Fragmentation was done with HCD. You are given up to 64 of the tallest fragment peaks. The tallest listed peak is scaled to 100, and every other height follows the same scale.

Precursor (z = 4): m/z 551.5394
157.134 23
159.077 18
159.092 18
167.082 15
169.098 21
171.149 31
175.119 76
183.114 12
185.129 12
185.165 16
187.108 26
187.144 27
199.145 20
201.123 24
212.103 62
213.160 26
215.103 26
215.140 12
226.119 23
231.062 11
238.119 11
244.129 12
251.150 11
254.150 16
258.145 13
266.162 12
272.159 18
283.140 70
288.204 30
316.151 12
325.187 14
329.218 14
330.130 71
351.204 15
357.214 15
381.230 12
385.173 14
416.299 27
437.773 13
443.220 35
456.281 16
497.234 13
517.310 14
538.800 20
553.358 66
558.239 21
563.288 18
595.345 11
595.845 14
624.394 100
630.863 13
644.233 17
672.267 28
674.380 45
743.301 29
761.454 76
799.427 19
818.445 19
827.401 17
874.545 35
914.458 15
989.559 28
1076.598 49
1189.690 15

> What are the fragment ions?
internal-AL-28	157.134
internal-SA	159.077
y1	175.119
internal-LS-18	183.114
internal-AL	185.129
a2	187.108
internal-LS	201.123
internal-PN	212.103
b2	215.103
internal-DD	231.062
internal-LH	251.150
internal-ALS-18	254.150
internal-HK	266.162
internal-ALS	272.159
internal-PNA	283.140
y2	288.204
internal-LSD	316.151
b3	330.130
y6^2	381.230
y3	416.299
y7^2	437.773
y9^2	538.800
y4	553.358
y10^2	595.345
y10^2 iso1	595.845
y5	624.394
y11^2	630.863
b6	672.267
y12^2	674.380
b7	743.301
y6	761.454
y7	874.545
y8	989.559
y9	1076.598
y10	1189.690

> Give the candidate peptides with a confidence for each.
- VDDMPNALSALSDLHAHKLR (confidence 0.99)

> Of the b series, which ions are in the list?
b2, b3, b6 and b7.